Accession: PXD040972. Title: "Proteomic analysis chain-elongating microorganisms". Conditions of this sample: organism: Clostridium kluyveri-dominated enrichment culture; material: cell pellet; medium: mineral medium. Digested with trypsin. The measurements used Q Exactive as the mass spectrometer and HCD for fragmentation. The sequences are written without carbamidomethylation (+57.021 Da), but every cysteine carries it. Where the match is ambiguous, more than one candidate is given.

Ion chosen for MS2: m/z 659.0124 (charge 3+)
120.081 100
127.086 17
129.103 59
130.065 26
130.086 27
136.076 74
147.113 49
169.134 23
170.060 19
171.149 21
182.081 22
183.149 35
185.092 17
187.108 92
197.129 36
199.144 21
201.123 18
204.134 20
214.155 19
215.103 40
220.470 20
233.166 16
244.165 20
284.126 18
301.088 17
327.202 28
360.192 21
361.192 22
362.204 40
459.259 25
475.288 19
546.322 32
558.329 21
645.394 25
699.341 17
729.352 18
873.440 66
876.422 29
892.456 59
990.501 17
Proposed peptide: VPVYVAEDPISCVALGTGK
Match confidence: secure
Other candidates: n/a
Molecular formula: C88H143N21O28S
Matched intensity: 56%
Bonds covered: 11 of 18
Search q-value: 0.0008
Precursor neutral mass: 1974.015 Da
Ions assigned: y1-H2O at 129.103, y1-NH3 at 130.086, immonium Y at 136.076, y1 at 147.113, a2 at 169.134, y2-NH3 at 187.108, b2 at 197.129, int. IS at 201.123, y2 at 204.134, int. PVY at 360.192, y4 at 362.204, b4 at 459.259, y5 at 475.288, y6 at 546.322, b5 at 558.329, y7 at 645.394, b8 at 873.440, y9 at 892.456